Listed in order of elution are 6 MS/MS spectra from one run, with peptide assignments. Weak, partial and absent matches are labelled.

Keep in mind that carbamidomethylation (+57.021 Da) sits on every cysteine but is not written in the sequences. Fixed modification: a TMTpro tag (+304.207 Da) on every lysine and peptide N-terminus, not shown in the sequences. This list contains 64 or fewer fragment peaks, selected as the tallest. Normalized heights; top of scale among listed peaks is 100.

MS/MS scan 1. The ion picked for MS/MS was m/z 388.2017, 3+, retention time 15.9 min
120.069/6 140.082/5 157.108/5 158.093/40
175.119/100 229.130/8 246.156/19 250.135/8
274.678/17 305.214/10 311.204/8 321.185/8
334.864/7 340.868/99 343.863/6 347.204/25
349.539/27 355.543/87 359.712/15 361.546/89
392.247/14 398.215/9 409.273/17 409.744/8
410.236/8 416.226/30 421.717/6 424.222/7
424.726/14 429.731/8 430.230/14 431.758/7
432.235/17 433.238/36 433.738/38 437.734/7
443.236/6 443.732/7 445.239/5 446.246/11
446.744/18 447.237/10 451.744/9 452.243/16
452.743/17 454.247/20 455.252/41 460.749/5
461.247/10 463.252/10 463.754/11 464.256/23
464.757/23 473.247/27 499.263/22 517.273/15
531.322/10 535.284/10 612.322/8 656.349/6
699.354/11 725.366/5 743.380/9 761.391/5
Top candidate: SRTS(+79.97)TAR, strong; or SRT(+79.97)STAR, very weak
Too few site-determining ions to place the modification firmly.
Peak identities for the first candidate: 157.11 y1-18, 158.09 y1-17, 175.12 y1, 229.13 y2-17, 246.16 y2, 274.68 b2^2+, 305.21 tag ion, 347.20 y3, 355.54 p-98^3+, 359.71 b4-98^2+, 392.25 b1, 410.24 b5-98^2+, 416.23 y4-98, 517.27 y5-98, 531.32 b2-17

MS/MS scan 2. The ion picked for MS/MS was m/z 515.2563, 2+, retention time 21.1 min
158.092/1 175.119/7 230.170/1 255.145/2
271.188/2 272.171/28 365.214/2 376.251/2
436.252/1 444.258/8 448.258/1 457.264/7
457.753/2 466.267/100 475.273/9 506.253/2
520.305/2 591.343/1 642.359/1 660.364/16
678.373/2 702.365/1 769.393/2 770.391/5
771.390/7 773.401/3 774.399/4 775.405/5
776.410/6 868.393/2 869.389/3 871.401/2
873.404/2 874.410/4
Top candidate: ASS(+79.97)GAPR, very weak; or AS(+79.97)SGAPR, very weak
Too few site-determining ions to place the modification firmly.
Peak identities for the first candidate: 158.09 y1-17, 175.12 y1, 255.15 y2-17, 272.17 y2, 376.25 b1, 466.27 p-98^2+, 506.25 p-18^2+, 660.36 b5-98

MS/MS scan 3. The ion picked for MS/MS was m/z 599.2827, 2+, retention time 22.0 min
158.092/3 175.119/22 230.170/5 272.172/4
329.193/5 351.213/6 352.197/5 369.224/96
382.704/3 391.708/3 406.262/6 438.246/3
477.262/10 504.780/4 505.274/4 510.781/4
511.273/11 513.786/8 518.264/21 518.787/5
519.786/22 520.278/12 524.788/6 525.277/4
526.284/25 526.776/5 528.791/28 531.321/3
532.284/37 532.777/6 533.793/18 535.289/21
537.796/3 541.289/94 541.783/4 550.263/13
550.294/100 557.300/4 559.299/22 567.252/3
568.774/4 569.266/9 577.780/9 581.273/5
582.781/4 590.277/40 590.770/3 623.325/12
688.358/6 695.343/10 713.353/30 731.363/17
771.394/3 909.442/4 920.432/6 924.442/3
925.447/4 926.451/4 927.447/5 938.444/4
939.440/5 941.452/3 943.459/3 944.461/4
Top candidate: ENNS(+79.97)PPR, weak
Peak identities: 158.09 y1-17, 175.12 y1, 272.17 y2, 351.21 y3-18, 352.20 y3-17, 369.22 y3, 406.26 a1, 438.25 y4-98, 550.29 p-98^2+, 590.28 p-18^2+, 590.77 p-17^2+, 731.36 b4-98

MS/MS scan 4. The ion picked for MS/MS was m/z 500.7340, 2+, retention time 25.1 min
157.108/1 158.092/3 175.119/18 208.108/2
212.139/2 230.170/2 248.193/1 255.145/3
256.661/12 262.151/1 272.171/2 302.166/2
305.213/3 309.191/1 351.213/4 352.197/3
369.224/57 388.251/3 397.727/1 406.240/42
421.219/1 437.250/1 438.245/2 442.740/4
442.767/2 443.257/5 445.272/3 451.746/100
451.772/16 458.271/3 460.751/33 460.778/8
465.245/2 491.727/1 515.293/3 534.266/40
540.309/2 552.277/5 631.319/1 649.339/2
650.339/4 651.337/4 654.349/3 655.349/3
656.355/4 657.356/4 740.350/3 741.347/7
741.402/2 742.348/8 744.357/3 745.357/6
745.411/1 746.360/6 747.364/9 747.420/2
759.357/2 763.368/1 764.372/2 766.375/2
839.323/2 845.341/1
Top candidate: unassigned

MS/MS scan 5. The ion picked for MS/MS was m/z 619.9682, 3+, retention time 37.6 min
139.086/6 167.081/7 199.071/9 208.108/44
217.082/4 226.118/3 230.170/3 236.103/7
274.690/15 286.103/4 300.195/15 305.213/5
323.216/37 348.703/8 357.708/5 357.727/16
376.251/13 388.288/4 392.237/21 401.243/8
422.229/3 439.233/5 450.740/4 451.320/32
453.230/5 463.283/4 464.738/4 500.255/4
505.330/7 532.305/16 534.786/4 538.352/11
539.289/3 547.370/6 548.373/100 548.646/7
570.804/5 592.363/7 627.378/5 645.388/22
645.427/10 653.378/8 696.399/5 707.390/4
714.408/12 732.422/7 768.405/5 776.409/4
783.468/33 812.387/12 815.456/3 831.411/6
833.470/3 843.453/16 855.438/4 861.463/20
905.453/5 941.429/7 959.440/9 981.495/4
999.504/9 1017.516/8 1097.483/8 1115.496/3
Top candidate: ASS(+79.97)LSESS(+79.97)PPK, strong
Peak identities: 199.07 int. SE-18, 217.08 int. SE, 274.69 y2^2+, 305.21 tag ion, 323.22 y3^2+, 357.73 y4-98^2+, 376.25 b1, 401.24 y5-98^2+, 451.32 y1, 463.28 b2, 532.31 b3-98, 548.37 y2, 645.39 b4-98, 645.43 y3, 732.42 b5-98, 812.39 b5-18, 861.46 b6-98, 941.43 b6-18, 959.44 b6, 1115.50 b8-98

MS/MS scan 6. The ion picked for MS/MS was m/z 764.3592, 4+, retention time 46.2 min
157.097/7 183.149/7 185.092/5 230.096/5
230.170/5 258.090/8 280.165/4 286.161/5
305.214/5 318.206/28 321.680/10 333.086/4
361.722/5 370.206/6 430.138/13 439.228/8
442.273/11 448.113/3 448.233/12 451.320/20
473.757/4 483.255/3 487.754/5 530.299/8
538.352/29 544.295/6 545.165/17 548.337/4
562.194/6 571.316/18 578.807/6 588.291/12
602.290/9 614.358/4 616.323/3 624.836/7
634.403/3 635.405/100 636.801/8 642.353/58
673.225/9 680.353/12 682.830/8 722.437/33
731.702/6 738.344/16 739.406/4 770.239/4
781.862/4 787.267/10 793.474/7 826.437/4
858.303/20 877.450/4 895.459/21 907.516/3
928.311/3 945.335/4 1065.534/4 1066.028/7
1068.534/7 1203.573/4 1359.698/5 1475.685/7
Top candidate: HEAPSS(+79.97)PISGQPCGDDQNASPSK, very strong
Peak identities: 157.10 int. PS-28, 185.09 int. PS, 230.10 int. PC-28, 258.09 int. PC, 286.16 b2^2+, 305.21 tag ion, 318.21 y3^2+, 321.68 b3^2+, 333.09 int. CGD, 361.72 y4^2+, 370.21 b4^2+, 430.14 int. PCGD, 442.27 b1, 448.11 int. CGDD, 448.23 b6-98^2+, 451.32 y1, 483.26 int. PISGQ, 538.35 y2, 545.17 int. PCGDD, 571.32 b2, 602.29 b8^2+, 614.36 a3, 635.41 y3, 636.80 b9-18^2+, 642.35 b3, 673.23 int. PCGDDQ, 722.44 y4, 738.34 b11^2+, 739.41 b4, 781.86 y12-17^2+, 793.47 y5, 826.44 b5, 895.46 b6-98, 907.52 y6, 1203.57 b8, 1475.69 b11

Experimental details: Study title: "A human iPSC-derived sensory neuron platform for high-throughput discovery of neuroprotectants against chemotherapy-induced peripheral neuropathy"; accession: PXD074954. Taxonomy: Homo sapiens. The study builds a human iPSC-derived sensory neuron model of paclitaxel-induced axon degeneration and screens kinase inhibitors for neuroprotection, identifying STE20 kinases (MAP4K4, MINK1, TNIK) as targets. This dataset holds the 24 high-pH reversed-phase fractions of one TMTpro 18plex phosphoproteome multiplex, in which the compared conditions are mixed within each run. The protease used was trypsin. The fragmentation method was HCD, and the measurements were made on Orbitrap Ascend.